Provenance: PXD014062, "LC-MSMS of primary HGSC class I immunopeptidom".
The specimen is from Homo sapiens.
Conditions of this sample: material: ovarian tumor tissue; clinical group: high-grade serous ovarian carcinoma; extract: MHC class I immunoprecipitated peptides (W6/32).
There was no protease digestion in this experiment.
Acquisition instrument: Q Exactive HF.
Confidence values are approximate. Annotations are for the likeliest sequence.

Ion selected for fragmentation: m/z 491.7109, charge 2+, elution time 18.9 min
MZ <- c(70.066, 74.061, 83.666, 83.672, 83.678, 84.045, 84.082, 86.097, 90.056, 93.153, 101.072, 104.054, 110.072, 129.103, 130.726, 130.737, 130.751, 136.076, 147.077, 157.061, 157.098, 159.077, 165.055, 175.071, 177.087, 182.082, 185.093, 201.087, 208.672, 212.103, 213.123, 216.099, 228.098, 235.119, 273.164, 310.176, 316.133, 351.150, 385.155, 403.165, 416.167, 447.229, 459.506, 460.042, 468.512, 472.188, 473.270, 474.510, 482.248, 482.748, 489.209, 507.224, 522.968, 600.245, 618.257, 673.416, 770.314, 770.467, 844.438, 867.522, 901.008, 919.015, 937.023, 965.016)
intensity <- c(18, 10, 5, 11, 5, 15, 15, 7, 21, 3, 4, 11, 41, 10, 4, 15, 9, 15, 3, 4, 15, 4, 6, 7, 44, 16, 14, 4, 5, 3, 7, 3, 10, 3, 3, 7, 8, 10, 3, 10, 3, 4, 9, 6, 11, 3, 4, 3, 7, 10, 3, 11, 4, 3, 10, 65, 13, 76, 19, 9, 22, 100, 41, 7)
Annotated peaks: 70.066 (Imm-P); 74.061 (Imm-T); 84.045 (Imm-Q-17); 90.056 (y1); 101.072 (Imm-Q); 104.054 (Imm-M); 157.098 (a2); 159.077 (y2-18); 177.087 (y2); 185.093 (b2); 316.133 (b3); 385.155 (b4-18); 403.165 (b4); 472.188 (b5-18); 600.245 (b6-18); 618.257 (b6)
Rank 1: SPMSSQTSSA
Probability correct: 99%
Elemental formula: C37H63N11O18S
Theoretical neutral mass: 981.4073 Da
Intensity explained: 23%
Cleavages seen: 6 of 9
Protein match: Angiomotin-like protein 1 (AMOTL1, Q8IY63)
Taxon: Homo sapiens